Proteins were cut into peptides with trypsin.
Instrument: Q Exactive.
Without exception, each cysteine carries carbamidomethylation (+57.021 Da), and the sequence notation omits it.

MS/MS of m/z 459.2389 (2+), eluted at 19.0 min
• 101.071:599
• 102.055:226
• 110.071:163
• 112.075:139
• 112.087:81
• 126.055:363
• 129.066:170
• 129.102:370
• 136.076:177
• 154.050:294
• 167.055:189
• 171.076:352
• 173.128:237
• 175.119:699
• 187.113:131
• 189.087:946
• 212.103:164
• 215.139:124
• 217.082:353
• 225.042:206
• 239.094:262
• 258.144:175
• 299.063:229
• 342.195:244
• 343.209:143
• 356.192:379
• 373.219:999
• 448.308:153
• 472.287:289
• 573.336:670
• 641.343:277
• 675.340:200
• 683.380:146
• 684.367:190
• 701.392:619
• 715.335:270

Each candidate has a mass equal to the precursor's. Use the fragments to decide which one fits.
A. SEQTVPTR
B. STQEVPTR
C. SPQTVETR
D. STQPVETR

A - SEQTVPTR.

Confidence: almost certain, 99%
Peak identities: 373.219 [y3], 189.087 [a2], 175.119 [y1], 573.336 [y5], 701.392 [y6], 101.071 [Q immonium], 356.192 [y3-NH3], 217.082 [b2], 472.287 [y4], 342.195 [y6-H2O++], 102.055 [E immonium], 684.367 [y6-NH3], 683.380 [y6-H2O], 112.087 [R-NH3 immonium]